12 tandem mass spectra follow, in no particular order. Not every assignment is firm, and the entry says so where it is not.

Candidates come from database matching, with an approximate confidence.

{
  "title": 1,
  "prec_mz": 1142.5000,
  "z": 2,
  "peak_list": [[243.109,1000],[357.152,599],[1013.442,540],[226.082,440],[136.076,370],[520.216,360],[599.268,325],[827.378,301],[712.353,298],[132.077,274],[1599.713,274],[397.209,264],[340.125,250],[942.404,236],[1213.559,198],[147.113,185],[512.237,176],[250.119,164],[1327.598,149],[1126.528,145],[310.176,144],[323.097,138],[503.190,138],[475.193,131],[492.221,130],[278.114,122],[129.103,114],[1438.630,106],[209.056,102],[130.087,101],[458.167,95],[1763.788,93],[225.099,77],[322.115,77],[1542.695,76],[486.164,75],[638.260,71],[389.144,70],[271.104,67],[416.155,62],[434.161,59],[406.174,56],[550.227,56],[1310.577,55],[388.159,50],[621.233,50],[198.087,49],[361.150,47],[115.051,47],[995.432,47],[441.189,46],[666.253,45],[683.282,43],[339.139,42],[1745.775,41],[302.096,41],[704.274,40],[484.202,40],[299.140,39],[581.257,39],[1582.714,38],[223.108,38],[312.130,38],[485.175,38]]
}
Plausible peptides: {"NQNYYGSQNSIADDLSDSYK with an M+2 precursor": "99%"}
Formula: C96H140N26O39
Theoretical neutral mass: 2280.9771 Da
Observed mass: 2282.985 Da (M+2 peak)
Order not shown by the fragments: N1-Q2, S7-Q8
Assigned peaks: 129.103 [y1-H2O], 130.087 [y1-NH3], 136.076 [imm(Y)], 147.113 [y1], 225.099 [b2-H2O], 226.082 [b2-NH3], 243.109 [b2], 250.119 [int. NY-CO], 278.114 [int. NY], 302.096 [int. ADD], 310.176 [y2], 339.139 [b3-H2O], 340.125 [b3-NH3], 357.152 [b3], 397.209 [y3], 406.174 [int. QNY], 492.221 [a4], 503.190 [b4-NH3], 512.237 [y4], 520.216 [b4], 581.257 [y5-H2O], 599.268 [y5], 666.253 [b5-NH3], 683.282 [b5], 712.353 [y6], 827.378 [y7], 942.404 [y8], 995.432 [y9-H2O], 1013.442 [y9], 1126.528 [y10], 1213.559 [y11], 1310.577 [y12-NH3], 1327.598 [y12], 1438.630 [y13-NH3], 1542.695 [y14], 1599.713 [y15]

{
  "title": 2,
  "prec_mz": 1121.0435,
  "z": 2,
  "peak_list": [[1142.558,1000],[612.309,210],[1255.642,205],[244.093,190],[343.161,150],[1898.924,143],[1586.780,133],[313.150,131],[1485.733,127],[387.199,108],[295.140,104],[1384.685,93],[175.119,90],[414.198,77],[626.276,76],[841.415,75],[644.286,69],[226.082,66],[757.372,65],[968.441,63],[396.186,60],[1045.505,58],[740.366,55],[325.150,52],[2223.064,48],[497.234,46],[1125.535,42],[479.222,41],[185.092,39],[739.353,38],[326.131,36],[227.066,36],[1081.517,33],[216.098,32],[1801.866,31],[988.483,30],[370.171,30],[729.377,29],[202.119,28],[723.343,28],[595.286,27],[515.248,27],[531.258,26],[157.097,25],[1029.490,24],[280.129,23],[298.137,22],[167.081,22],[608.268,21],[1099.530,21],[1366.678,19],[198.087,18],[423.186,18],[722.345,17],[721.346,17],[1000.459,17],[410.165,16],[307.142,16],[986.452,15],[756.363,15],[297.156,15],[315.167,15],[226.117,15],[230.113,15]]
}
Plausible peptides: {"QDVPSQTTELPGFTQPQPDR": "99%"}
Formula: C96H149N27O35
Theoretical neutral mass: 2240.0709 Da
Observed mass: 2240.072 Da
Order not shown by the fragments: Q1-D2, S5-Q6, P16-Q17, P18-D19
Assigned peaks: 157.097 [int. PS-CO], 167.081 [int. PS-H2O], 175.119 [y1], 185.092 [int. PS], 202.119 [int. QT-CO], 216.098 [a2], 226.082 [b2-H2O], 226.117 [int. QP], 227.066 [b2-NH3], 230.113 [int. QT], 244.093 [b2], 295.140 [int. PSQ-H2O], 313.150 [int. PSQ], 315.167 [a3], 325.150 [b3-H2O], 326.131 [b3-NH3], 343.161 [b3], 370.171 [y3-NH3], 387.199 [y3], 414.198 [int. PSQT], 423.186 [b4-NH3], 515.248 [int. PSQTT], 531.258 [int. PGFTQ], 595.286 [y5-NH3], 612.309 [y5], 644.286 [int. PSQTTE], 723.343 [y6-NH3], 740.366 [y6], 841.415 [y7], 988.483 [y8], 1045.505 [y9], 1081.517 [b10-H2O], 1099.530 [b10], 1125.535 [y10-NH3], 1142.558 [y10], 1255.642 [y11], 1366.678 [y12-H2O], 1384.685 [y12], 1485.733 [y13], 1586.780 [y14], 1801.866 [y16], 1898.924 [y17]

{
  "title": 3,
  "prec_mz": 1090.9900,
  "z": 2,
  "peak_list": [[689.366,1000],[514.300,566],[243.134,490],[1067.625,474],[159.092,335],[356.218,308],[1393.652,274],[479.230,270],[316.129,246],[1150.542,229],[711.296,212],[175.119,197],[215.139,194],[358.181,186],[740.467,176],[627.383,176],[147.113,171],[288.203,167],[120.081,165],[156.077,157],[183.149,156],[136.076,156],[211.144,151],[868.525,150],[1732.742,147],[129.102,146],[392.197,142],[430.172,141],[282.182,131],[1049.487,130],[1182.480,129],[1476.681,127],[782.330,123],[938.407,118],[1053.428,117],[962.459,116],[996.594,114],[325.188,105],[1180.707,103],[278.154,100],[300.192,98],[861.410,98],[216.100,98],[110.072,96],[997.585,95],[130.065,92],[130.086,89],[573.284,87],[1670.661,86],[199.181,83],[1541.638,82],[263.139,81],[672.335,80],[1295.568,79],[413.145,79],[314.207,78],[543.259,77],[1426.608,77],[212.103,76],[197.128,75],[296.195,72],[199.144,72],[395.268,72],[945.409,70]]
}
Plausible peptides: {"WENPLM[+15.9949]GWTSTGDPLSNMK with an M+1 precursor": "98%"}
Formula: C95H142N24O31S2
Theoretical neutral mass: 2178.9714 Da
Observed mass: 2179.965 Da (M+1 peak)
Order not shown by the fragments: W1-E2, P4-M6, G7-W8, G12-D13, P14-L15
Assigned peaks: 129.102 [y1-H2O], 130.086 [y1-NH3], 147.113 [y1], 159.092 [imm(W)], 278.154 [y2], 316.129 [b2], 325.188 [int. NPL], 358.181 [int. PLM[+15.9949]], 392.197 [y3], 413.145 [b3-NH3], 430.172 [b3], 479.230 [y4], 543.259 [int. PLSNM], 672.335 [y6-NH3], 689.366 [y6], 861.410 [y8], 962.459 [y9], 1049.487 [y10], 1150.542 [y11], 1393.652 [y13], 1476.681 [y14-CH4SO]

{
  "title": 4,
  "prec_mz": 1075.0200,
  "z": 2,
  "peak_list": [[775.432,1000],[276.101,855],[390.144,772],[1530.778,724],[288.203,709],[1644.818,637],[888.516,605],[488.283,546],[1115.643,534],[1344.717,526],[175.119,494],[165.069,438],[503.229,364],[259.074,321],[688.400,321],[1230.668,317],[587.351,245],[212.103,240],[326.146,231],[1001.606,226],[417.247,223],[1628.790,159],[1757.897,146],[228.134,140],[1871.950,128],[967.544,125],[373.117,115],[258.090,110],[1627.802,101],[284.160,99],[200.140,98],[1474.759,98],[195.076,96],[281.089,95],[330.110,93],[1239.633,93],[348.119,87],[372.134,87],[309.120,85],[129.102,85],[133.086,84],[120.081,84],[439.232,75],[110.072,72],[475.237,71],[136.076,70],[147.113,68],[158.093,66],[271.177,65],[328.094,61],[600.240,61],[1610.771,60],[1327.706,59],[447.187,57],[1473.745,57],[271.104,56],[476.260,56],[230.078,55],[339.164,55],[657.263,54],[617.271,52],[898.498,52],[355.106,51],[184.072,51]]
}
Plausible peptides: {"M[+15.9949]QNLNGENDNLLSTVAELR with an M+2 precursor": "90%"}
Formula: C87H147N27O34S
Theoretical neutral mass: 2146.0324 Da
Observed mass: 2148.025 Da (M+2 peak)
Order not shown by the fragments: M1-Q2
Assigned peaks: 158.093 [y1-NH3], 175.119 [y1], 200.140 [int. NL-CO], 212.103 [b2-CH4SO], 228.134 [int. NL], 230.078 [int. ND], 258.090 [b2-H2O], 259.074 [b2-NH3], 271.177 [y2-NH3], 276.101 [b2], 288.203 [y2], 326.146 [b3-CH4SO], 372.134 [b3-H2O], 373.117 [b3-NH3], 390.144 [b3], 417.247 [y3], 439.232 [b4-CH4SO], 475.237 [a4], 488.283 [y4], 503.229 [b4], 587.351 [y5], 600.240 [b5-NH3], 617.271 [b5], 657.263 [b6-NH3], 688.400 [y6], 775.432 [y7], 888.516 [y8], 1001.606 [y9], 1115.643 [y10], 1230.668 [y11], 1344.717 [y12], 1473.745 [y13], 1474.759 [y13 13C], 1530.778 [y14], 1627.802 [y15-NH3], 1644.818 [y15], 1757.897 [y16], 1871.950 [y17]

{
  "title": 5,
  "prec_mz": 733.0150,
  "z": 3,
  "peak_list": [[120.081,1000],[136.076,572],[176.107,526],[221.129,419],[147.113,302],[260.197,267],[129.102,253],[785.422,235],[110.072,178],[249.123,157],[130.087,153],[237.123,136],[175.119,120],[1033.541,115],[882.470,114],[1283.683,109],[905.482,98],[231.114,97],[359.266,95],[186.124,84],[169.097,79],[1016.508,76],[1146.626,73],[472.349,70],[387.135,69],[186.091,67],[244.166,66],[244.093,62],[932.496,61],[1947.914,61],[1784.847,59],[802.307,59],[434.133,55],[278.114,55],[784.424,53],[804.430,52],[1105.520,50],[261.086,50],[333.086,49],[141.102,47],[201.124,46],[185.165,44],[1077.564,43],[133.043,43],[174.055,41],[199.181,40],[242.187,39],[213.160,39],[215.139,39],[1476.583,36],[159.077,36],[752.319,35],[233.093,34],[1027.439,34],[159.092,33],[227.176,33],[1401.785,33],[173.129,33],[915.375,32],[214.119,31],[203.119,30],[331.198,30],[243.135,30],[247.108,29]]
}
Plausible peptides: {"FTYNEEEHIQTC[+57.0215]GDIVLK with an M+1 precursor": "99%"}
Formula: C96H146N24O33S
Theoretical neutral mass: 2195.0205 Da
Observed mass: 2196.023 Da (M+1 peak)
Order not shown by the fragments: F1-T2, N4-E7, C12-D14
Assigned peaks: 110.072 [imm(H)], 120.081 [imm(F)], 129.102 [y1-H2O], 130.087 [y1-NH3], 133.043 [imm(C(cam))], 136.076 [imm(Y)], 147.113 [y1], 185.165 [int. IV-CO], 213.160 [int. IV], 221.129 [a2], 231.114 [b2-H2O], 242.187 [y2-H2O], 244.093 [int. NE], 249.123 [b2], 260.197 [y2], 278.114 [int. YN], 333.086 [int. C[+57.0215]GD], 359.266 [y3], 434.133 [int. TC[+57.0215]GD], 472.349 [y4], 804.430 [y7], 905.482 [y8], 1016.508 [y9-NH3], 1033.541 [y9], 1146.626 [y10], 1283.683 [y11], 1784.847 [y15], 1947.914 [y16]

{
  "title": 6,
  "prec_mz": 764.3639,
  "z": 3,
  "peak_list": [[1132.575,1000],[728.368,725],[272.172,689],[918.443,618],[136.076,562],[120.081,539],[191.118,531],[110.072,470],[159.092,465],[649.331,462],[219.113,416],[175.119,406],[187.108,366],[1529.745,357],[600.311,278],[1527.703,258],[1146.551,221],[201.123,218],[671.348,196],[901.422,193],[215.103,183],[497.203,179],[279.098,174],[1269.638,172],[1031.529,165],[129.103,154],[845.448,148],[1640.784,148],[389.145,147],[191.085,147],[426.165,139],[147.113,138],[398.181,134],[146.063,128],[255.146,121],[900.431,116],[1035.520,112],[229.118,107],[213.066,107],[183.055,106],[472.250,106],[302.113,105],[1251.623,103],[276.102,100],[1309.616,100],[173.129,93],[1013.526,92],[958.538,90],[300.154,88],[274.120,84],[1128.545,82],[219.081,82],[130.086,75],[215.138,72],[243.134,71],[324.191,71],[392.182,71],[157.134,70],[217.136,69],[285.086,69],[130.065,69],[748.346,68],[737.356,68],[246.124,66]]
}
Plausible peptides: {"MSWDIEPYHPGLQFQATDR": "65%"}
Observed mass: 2290.070 Da
Assigned peaks: 110.072 [imm(H)], 120.081 [imm(F)], 136.076 [imm(Y)], 159.092 [imm(W)], 175.119 [y1], 191.085 [a2], 219.081 [b2], 389.145 [int. SWD], 398.181 [int. PYH], 671.348 [int. PGLQFQ], 737.356 [y6], 1035.520 [y9], 1132.575 [y10], 1251.623 [y11-H2O], 1269.638 [y11], 1529.745 [y13], 1640.784 [y14-H2O]

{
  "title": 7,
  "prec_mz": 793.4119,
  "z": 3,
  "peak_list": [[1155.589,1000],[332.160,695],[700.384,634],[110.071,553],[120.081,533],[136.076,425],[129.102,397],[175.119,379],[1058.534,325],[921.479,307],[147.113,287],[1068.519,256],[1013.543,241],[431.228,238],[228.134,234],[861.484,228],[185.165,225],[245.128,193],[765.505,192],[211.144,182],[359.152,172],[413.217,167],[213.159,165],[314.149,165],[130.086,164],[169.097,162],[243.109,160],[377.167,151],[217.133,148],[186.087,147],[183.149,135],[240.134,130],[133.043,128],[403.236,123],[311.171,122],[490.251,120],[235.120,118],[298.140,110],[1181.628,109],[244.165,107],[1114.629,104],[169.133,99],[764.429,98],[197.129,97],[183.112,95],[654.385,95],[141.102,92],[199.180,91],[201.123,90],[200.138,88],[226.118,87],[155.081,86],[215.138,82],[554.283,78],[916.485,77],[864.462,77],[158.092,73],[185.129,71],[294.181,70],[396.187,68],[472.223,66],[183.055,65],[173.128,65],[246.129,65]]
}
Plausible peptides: {"VAAHLQEATC[+57.0215]LPAPPAISEPFR with an M+3 precursor": "45%"}
Observed mass: 2377.214 Da (M+3 peak)
Assigned peaks: 110.071 [imm(H)], 120.081 [imm(F)], 133.043 [imm(C(cam))], 158.092 [y1-NH3], 175.119 [y1], 472.223 [int. TC[+57.0215]LP], 916.485 [y8], 921.479 [b9], 1013.543 [y9], 1058.534 [y19-H2O²⁺], 1181.628 [y11]

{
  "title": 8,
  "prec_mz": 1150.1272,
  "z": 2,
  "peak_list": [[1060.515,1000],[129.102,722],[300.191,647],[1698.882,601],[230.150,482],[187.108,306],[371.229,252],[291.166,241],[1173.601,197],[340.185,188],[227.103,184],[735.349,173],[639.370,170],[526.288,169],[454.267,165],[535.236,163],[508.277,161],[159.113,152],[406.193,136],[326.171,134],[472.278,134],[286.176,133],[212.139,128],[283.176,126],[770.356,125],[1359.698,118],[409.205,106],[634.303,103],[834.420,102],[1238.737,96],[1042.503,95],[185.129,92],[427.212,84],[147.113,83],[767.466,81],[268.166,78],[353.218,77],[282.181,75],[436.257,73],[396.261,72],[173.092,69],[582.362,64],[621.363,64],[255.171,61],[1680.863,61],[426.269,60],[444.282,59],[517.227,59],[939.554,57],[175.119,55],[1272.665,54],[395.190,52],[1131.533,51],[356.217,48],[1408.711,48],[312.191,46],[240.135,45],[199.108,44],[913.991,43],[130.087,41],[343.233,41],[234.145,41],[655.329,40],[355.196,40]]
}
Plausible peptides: {"SVLATKPELSVIPEVTVEDGSK with an M+1 precursor": "99%"}
Formula: C101H172N24O36
Theoretical neutral mass: 2297.2366 Da
Observed mass: 2298.240 Da (M+1 peak)
Order not shown by the fragments: S1-V2, P7-L9, P13-E14
Assigned peaks: 129.102 [y1-H2O], 130.087 [y1-NH3], 147.113 [y1], 159.113 [a2], 173.092 [int. AT], 185.129 [int. LA], 187.108 [b2], 199.108 [int. PE-CO], 212.139 [int. TK-H2O], 227.103 [int. PE], 230.150 [int. TK], 234.145 [y2], 268.166 [int. LAT-H2O], 282.181 [b3-H2O], 286.176 [int. LAT], 291.166 [y3], 300.191 [b3], 326.171 [int. PEV], 340.185 [int. PEL], 343.233 [a4], 353.218 [b4-H2O], 355.196 [int. KPE], 371.229 [b4], 406.193 [y4], 444.282 [a5], 454.267 [b5-H2O], 472.278 [b5], 517.227 [y5-H2O], 526.288 [int. PELSV], 535.236 [y5], 582.362 [b6-H2O], 634.303 [y6], 639.370 [int. PELSVI], 655.329 [int. PEVTVE], 735.349 [y7], 834.420 [y8], 913.991 [y17²⁺], 939.554 [b9], 1042.503 [y10-H2O], 1060.515 [y10], 1173.601 [y11], 1238.737 [b12], 1272.665 [y12], 1359.698 [y13], 1680.863 [y16-H2O], 1698.882 [y16]

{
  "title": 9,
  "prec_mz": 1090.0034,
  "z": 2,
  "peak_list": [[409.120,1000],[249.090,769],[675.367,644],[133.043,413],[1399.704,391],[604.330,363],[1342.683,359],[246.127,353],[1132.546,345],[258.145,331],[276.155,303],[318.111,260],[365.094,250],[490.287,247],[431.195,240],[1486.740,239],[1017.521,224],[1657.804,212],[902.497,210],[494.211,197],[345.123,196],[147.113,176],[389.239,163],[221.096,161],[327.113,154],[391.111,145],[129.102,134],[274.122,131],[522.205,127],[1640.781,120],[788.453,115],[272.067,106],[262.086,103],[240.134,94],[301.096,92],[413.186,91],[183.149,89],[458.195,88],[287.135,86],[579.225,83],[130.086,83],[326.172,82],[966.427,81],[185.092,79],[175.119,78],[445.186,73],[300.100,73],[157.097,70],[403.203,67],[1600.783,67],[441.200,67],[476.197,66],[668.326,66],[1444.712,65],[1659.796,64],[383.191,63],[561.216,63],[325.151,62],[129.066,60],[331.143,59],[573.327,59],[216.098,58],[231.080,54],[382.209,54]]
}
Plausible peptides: {"M[+15.9949]TC[+57.0215]IGNSGPIDDNIANTIEK": "99%"}
Formula: C88H147N25O35S2
Theoretical neutral mass: 2177.9933 Da
Observed mass: 2177.992 Da
Peptide ends: one end was not made by the enzyme
Order not shown by the fragments: M1-T2, P9-I10
Assigned peaks: 129.102 [y1-H2O], 130.086 [y1-NH3], 133.043 [imm(C(cam))], 147.113 [y1], 185.092 [b2-CH4SO], 216.098 [int. NT], 221.096 [a2], 231.080 [b2-H2O], 246.127 [int. C[+57.0215]I-CO], 249.090 [b2], 258.145 [y2-H2O], 262.086 [int. TC[+57.0215]], 274.122 [int. C[+57.0215]I], 276.155 [y2], 287.135 [int. ANT], 326.172 [int. PID], 331.143 [int. C[+57.0215]IG], 345.123 [b3-CH4SO], 383.191 [int. GPID], 389.239 [y3], 391.111 [b3-H2O], 409.120 [b3], 441.200 [int. PIDD], 445.186 [int. C[+57.0215]IGN], 490.287 [y4], 494.211 [a4], 522.205 [b4], 561.216 [b5-H2O], 579.225 [b5], 604.330 [y5], 668.326 [int. PIDDNI], 675.367 [y6], 788.453 [y7], 902.497 [y8], 1017.521 [y9], 1132.546 [y10], 1342.683 [y12], 1399.704 [y13], 1486.740 [y14], 1600.783 [y15], 1640.781 [y16-NH3], 1657.804 [y16]

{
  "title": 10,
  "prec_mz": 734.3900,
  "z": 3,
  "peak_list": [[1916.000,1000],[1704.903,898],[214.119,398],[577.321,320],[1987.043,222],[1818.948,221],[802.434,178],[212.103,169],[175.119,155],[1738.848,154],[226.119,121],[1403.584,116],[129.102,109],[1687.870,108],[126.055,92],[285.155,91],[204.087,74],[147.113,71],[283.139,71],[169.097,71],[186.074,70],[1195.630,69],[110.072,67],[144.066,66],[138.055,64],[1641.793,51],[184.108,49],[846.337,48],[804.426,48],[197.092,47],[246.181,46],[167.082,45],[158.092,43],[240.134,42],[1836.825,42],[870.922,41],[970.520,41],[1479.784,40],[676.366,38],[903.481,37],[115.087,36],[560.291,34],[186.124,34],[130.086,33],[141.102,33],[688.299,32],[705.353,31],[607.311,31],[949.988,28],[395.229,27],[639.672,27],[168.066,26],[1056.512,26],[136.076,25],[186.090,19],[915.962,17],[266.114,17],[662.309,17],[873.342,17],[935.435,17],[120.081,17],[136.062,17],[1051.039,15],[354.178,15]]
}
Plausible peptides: {"VNAPNPQQRPGAPAPQPPAHR with an M+1 precursor": "99%"}
Formula: C95H150N34O27
Theoretical neutral mass: 2199.1410 Da
Observed mass: 2200.148 Da (M+1 peak)
Order not shown by the fragments: P10-A12, P13-A14, P15-Q16, P17-H20
Assigned peaks: 110.072 [imm(H)], 141.102 [int. AP-CO], 158.092 [y1-NH3], 169.097 [int. AP], 175.119 [y1], 184.108 [int. PN-CO], 186.124 [a2], 197.092 [b2-NH3], 212.103 [int. PN], 214.119 [b2], 226.119 [int. PQ], 240.134 [int. APA], 283.139 [int. NAP], 285.155 [b3], 354.178 [int. PQQ], 560.291 [y5-NH3], 577.321 [y5], 607.311 [b12-NH3²⁺], 676.366 [y13²⁺], 802.434 [y7], 804.426 [y15²⁺], 949.988 [y18-NH3²⁺], 970.520 [y9], 1051.039 [y20²⁺], 1195.630 [y12], 1479.784 [y14], 1687.870 [y16-NH3], 1704.903 [y16], 1818.948 [y17], 1916.000 [y18], 1987.043 [y19]

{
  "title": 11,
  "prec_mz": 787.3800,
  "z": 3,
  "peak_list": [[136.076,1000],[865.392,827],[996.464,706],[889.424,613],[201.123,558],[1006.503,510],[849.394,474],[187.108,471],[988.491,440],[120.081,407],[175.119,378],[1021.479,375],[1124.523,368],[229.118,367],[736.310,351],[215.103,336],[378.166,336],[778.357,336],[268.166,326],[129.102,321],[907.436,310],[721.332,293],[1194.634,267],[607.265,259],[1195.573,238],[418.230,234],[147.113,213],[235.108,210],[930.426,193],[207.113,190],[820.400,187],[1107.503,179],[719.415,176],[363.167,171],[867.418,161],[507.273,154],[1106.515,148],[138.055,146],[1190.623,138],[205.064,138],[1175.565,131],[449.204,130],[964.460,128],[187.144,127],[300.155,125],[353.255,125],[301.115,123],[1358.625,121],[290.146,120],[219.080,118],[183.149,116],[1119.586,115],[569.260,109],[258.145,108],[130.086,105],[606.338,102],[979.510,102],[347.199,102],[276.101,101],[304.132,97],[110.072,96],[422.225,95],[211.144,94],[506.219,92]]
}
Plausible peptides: {"KFC[+57.0215]ADVVSVLAM[+15.9949]GVSGSTDAAEK with an M+2 precursor": "90%"}
Formula: C99H164N26O36S2
Theoretical neutral mass: 2357.1243 Da
Observed mass: 2359.118 Da (M+2 peak)
Order not shown by the fragments: K1-V6, G16-D19, A20-E22
Assigned peaks: 120.081 [imm(F)], 129.102 [y1-H2O], 130.086 [y1-NH3], 147.113 [y1], 258.145 [y2-H2O], 276.101 [int. AM[+15.9949]G], 304.132 [int. M[+15.9949]GV], 418.230 [y4], 721.332 [b6], 778.357 [y8], 820.400 [b7], 865.392 [y9], 889.424 [b8-H2O], 907.436 [b8], 964.460 [y10], 988.491 [b9-H2O], 1006.503 [b9], 1021.479 [y11], 1106.515 [b22²⁺], 1119.586 [b10], 1190.623 [b11]

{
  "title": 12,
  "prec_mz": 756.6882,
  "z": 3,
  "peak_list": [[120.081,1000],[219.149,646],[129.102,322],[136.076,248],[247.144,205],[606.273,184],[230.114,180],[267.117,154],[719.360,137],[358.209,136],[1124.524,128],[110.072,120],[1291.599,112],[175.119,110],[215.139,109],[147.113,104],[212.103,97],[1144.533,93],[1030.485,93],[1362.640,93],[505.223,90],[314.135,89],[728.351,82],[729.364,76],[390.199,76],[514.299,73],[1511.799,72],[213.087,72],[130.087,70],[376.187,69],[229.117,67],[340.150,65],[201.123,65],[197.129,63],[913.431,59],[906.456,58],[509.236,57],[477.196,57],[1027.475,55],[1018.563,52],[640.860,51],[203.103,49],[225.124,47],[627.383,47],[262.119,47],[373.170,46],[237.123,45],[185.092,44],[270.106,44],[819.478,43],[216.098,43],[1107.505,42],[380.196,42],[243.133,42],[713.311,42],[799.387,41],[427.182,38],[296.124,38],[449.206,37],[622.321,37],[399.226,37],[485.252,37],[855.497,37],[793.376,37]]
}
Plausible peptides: {"LEHELFGETSPNNAGWYFR with an M+1 precursor": "99%"}
Formula: C104H143N27O31
Theoretical neutral mass: 2266.0443 Da
Observed mass: 2267.043 Da (M+1 peak)
Order not shown by the fragments: L1-E2, F6-S10, G15-W16, Y17-F18
Assigned peaks: 110.072 [imm(H)], 120.081 [imm(F)], 136.076 [imm(Y)], 175.119 [y1], 215.139 [a2], 225.124 [b2-H2O], 243.133 [b2], 376.187 [b6-H2O²⁺], 380.196 [b3], 485.252 [y3], 509.236 [b4], 622.321 [b5], 728.351 [y5], 799.387 [y6], 913.431 [y7], 1027.475 [y8], 1107.505 [y9-NH3], 1124.524 [y9]

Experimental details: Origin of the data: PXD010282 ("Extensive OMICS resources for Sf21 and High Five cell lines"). The study covers Spodoptera frugiperda and Trichoplusia ni. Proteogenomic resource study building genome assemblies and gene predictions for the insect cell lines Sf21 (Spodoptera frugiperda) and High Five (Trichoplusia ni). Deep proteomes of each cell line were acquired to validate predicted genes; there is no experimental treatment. Digested with trypsin. Multiply charged fragments may be listed at their singly charged m/z, since the data were charge-deconvoluted.